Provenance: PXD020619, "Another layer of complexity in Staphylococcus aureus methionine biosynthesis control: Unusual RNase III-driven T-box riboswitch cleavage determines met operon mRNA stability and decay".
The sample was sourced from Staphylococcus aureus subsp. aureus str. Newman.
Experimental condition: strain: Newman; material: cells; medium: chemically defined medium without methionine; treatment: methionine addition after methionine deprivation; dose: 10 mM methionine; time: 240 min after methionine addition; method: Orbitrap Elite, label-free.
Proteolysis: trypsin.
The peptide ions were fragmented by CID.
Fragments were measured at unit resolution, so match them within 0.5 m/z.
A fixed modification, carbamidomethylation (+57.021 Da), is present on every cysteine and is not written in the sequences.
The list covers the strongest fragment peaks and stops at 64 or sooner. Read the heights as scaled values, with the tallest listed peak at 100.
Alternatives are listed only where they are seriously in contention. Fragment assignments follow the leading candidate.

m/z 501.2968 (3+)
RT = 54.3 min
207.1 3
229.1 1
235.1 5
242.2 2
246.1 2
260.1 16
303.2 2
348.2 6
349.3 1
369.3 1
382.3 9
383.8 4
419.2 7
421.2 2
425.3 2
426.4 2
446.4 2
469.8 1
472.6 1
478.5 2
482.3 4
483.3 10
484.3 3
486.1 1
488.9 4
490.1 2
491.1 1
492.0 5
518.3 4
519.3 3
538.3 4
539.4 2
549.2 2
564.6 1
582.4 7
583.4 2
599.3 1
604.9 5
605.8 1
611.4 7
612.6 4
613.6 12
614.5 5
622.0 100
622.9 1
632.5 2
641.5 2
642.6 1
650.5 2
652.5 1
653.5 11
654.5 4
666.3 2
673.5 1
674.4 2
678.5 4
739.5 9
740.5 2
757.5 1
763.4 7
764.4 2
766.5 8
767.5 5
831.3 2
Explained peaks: 260.1 y2 | 382.3 y7++ | 446.4 y8++ | 482.3 b4 | 483.3 b8-H2O++ | 611.4 b5 | 613.6 b11-NH3++ | 622.0 b11++ | 666.3 y6 | 678.5 b12++ | 739.5 b6 | 740.5 b6 M+1 | 763.4 y7 | 764.4 y7 M+1
Shortlist:
- RLVIEKPFGSDLK	near certain, 99%
Modifications: none
Intensity explained: 56%
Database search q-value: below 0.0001
Source protein: Glucose-6-phosphate 1-dehydrogenase (zwf, A0A0H3KGM7)
Residues: 147-159
Observed mass: 1500.869 Da
Stretches of unproven order: R1-I4, F8-D11